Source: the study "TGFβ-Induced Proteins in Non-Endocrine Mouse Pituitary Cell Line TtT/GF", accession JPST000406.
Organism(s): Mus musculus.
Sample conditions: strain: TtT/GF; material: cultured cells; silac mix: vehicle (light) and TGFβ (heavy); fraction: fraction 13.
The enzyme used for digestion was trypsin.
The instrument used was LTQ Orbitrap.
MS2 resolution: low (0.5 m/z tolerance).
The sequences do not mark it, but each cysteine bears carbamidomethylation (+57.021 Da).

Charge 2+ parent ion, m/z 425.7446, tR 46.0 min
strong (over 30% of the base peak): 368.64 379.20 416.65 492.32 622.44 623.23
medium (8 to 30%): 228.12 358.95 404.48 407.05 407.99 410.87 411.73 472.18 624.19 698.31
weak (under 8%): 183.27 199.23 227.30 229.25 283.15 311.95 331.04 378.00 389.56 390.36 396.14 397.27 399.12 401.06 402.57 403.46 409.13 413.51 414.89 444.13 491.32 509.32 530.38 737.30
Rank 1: GGIMLPEK[Label:13C(6)], confident, 99%
Monoisotopic mass: 849.4726 Da
Error: +2.5 ppm
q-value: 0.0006
Precursor neutral mass: 849.475 Da
Residues the ladder does not order: P6-E7
Ion assignments: 228.12 b3, 368.64 y6^2+, 379.20 y3, 416.65 precursor-18^2+, 472.18 b5, 492.32 y4, 623.23 y5, 624.19 y5 13C, 698.31 b7